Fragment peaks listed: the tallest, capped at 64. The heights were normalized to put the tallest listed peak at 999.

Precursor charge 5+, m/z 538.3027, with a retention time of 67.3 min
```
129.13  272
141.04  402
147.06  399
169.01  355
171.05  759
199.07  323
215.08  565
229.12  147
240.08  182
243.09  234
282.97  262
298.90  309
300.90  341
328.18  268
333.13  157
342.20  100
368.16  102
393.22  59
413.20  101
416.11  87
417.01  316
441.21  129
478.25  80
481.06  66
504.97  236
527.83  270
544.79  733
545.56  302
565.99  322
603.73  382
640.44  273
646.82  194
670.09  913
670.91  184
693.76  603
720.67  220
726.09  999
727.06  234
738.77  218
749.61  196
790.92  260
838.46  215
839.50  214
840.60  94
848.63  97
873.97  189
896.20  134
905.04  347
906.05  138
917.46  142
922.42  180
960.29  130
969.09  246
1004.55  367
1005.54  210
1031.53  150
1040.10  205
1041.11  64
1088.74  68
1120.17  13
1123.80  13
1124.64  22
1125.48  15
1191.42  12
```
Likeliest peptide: VVEIAPAAQLDLQLRDRLTHDSVK (prob. 99%)
Formula: C117H199N35O37; Matched intensity: 43%; Bonds covered: 13 of 23; Protein match: Pyruvate carboxylase (pc.L, A0A974D4L2); Position in protein: 274-297
Peak annotations:
| m/z | ion |
|---|---|
| 129.13 | y(1)-H2O |
| 147.06 | y(1) |
| 171.05 | a(2) |
| 199.07 | b(2) |
| 229.12 | y(2)-NH3 |
| 328.18 | b(3) |
| 333.13 | y(3) |
| 413.20 | a(4) |
| 441.21 | b(4) |
| 478.25 | y(8)²⁺ |
| 527.83 | y(13)³⁺ |
| 565.99 | y(14)³⁺ |
| 603.73 | y(15)³⁺ |
| 670.09 | y(17)³⁺ |
| 693.76 | y(18)³⁺ |
| 790.92 | y(13)²⁺ |
| 848.63 | y(14)²⁺ |
| 896.20 | y(15)-H2O²⁺ |
| 905.04 | y(15)²⁺ |
| 969.09 | y(16)²⁺ |
| 1004.55 | y(17)²⁺ |
| 1040.10 | y(18)²⁺ |
| 1088.74 | y(19)²⁺ |

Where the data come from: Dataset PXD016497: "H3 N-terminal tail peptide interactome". The sample analysed here came from Xenopus laevis. The sample: material: egg extract; extract: biotinylated H3.3 N-terminal tail peptide pull-down, streptavidin beads. Digest: trypsin. Instrument: Orbitrap Fusion; fragmentation: HCD. Fragment tolerance: 0.5 m/z.